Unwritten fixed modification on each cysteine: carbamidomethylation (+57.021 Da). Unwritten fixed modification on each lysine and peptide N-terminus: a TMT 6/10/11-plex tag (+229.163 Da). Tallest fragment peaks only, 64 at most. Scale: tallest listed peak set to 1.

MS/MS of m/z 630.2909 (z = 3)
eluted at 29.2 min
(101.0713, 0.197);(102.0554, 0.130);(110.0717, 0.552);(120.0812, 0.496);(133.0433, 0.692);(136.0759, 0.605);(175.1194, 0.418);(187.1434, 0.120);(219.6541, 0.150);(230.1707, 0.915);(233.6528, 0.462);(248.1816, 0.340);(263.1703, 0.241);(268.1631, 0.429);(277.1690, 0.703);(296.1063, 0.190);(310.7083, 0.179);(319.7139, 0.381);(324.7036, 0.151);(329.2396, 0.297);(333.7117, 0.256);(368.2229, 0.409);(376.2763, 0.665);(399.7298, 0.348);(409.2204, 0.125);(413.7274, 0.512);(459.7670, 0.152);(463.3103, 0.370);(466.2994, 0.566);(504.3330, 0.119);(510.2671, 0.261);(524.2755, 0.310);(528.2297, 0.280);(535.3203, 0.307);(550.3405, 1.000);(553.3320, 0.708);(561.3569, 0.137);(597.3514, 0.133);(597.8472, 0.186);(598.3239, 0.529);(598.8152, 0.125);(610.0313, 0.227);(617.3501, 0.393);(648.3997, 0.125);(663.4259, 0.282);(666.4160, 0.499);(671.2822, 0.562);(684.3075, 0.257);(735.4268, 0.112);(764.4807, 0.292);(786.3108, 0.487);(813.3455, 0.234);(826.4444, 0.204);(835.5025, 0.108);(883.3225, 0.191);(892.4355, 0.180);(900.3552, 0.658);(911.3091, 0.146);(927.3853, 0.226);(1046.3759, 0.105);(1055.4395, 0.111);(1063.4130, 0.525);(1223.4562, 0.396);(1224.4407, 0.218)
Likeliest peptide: not identified

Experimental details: Species of origin: Rattus norvegicus. Conditions of this sample: material: adenohypophysis; multiplexed conditions: negative control and GnRH (gonadorelin) treated. Proteolysis: trypsin. Fragmentation was carried out by HCD, with Q Exactive HF as the instrument.